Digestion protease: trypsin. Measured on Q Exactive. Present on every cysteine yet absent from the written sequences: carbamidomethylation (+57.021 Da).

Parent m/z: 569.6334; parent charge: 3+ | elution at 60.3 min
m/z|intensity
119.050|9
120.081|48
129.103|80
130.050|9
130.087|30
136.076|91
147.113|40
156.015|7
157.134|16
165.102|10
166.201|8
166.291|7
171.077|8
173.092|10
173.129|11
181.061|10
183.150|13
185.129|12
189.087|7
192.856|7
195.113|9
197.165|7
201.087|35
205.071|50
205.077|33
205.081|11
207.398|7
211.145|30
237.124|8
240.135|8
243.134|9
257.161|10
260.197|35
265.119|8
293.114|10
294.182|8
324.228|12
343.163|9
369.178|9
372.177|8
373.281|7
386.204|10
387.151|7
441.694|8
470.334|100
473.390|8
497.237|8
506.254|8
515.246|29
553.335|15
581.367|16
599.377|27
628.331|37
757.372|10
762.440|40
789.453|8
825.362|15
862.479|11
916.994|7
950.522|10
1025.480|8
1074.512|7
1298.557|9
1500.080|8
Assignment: KQEELESTYEPLLK, 99%
Modified residues: none
Precursor mass error: +0.5 ppm
Neutral mass: 1705.878 Da
Order not fixed by the main ion series: K1-Q2, S7-T8
Ions assigned:
  470.334 y4
  136.076 imm Y
  129.103 y1-H2O
  147.113 y1
  762.440 y6
  628.331 b5
  260.197 y2
  211.145 internal PL
  130.087 y1-NH3
  515.246 b4
  599.377 y5
  581.367 y5-H2O
  183.150 internal PL-CO
  324.228 internal PLL
  386.204 b3
  757.372 b6
  950.522 y8
  293.114 internal YE
  257.161 b2
  369.178 b3-NH3
  243.134 internal EL
  240.135 b2-NH3
  265.119 internal TY
  171.077 internal ST-H2O
  237.124 internal TY-CO
  497.237 b4-H2O
  372.177 internal EEL
  189.087 internal ST
  373.281 y3
  387.151 internal QEE